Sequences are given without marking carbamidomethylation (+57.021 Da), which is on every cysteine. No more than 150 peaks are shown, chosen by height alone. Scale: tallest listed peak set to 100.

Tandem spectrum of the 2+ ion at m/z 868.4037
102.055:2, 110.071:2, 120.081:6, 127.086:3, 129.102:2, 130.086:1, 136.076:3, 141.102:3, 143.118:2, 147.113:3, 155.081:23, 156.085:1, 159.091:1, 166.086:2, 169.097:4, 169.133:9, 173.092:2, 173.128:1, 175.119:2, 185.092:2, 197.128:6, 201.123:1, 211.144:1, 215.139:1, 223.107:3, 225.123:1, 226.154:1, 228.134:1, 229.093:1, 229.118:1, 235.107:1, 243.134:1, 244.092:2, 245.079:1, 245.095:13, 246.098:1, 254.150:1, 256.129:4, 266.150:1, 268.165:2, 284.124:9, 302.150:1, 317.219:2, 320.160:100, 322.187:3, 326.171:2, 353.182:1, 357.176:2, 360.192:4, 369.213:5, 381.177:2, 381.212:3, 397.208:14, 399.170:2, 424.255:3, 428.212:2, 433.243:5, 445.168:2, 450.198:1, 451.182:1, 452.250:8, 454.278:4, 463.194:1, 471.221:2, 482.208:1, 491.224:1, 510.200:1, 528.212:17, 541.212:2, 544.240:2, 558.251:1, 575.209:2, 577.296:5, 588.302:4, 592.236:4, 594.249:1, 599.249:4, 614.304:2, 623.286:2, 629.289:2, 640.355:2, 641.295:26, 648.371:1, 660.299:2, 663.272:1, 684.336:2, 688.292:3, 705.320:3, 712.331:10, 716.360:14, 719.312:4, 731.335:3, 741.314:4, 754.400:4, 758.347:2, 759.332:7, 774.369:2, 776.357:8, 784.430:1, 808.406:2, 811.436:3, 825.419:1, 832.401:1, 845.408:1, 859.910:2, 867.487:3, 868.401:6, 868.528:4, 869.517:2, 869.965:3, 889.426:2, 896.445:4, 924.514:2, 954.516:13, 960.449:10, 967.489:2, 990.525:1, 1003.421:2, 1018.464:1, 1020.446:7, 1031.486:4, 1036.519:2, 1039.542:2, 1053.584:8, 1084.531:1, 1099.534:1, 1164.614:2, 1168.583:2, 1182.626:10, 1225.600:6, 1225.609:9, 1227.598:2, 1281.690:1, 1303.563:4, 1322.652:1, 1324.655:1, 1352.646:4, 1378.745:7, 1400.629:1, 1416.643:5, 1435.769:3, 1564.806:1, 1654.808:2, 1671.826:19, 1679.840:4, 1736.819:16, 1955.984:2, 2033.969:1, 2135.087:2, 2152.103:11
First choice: FSNNELAPM(+15.99)PGEIPGF, firm, 99%
Formula: C78H114N18O25S; Calculated monoisotopic mass: 1734.7923 Da; Error: +0.3 ppm; Intensity explained: 44%; Observed mass: 1734.793 Da; Residues the ladder does not order: F1-S2, P8-M9, P10-E12
Explained peaks:
y1 +F	166.086
y2 +G	223.107
y3 +P	320.160
y4 +I	433.243
y7 +PGE	716.360
y9 +PM(+15.99)	960.449
y10 +A	1031.486
b2 +FS	235.107
b4 +NN	463.194
b5 +E	592.236
b6 +L	705.320
b7 +A	776.357
b9 +PM(+15.99)	1020.446
b12 +PGE	1303.563
b13 +I	1416.643
y3-18	302.150
y9-64	896.445
y10-64	967.489
b5-17	575.209
b6-17	688.292
b7-18	758.347
b7-17	759.332
b9-17	1003.421
b13-64	1352.646
precursor^2	868.401
int(IPG)	268.165
int(PGE)	284.124
int(NEL)	357.176
int(PGEI)	397.208
int(PM(+15.99)PG)	399.170
int(NELA)	428.212
int(SNNE)	445.168
int(NNEL)	471.221
int(PM(+15.99)PGE)	528.212
int(PM(+15.99)PGEI)	641.295
immonium E	102.055
immonium F	120.081

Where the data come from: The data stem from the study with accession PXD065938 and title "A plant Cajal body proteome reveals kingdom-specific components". The origin of the sample is Nicotiana benthamiana. Experimental condition: material: leaf nuclear fractions and isolated Cajal bodies; extract: fluorescence-activated sorted nuclei and particles, crosslink reversed; method: label-free, Orbitrap Exploris 480, top20 HCD; pooled peak list. Protease used: trypsin. Processing: isotope clusters collapsed and converted to charge 1; other peaks left as measured.